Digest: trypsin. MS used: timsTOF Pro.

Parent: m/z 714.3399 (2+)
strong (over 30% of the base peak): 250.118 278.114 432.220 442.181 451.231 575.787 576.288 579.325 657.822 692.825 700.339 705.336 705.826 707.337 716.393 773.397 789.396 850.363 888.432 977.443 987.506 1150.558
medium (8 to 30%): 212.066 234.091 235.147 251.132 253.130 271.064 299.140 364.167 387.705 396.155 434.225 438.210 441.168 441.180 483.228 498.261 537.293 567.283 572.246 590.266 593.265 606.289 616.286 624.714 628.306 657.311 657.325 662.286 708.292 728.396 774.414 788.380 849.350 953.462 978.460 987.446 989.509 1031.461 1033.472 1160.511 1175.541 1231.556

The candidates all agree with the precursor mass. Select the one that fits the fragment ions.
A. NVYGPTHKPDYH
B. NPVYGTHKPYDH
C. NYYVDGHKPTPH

It is C, NYYVDGHKPTPH.

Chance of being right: 99%
Interpreted peaks: 250.118 a2; 253.130 y2; 278.114 b2; 438.210 DGHK internal; 441.180 b3; 451.231 y4; 567.283 y10-NH3^2; 575.787 y10^2; 579.325 y5; 657.311 y11^2; 705.336 p-H2O^2; 705.826 p-NH3^2; 716.393 y6; 773.397 y7; 849.350 b7; 888.432 y8; 977.443 b8; 987.506 y9; 1150.558 y10; 1175.541 b10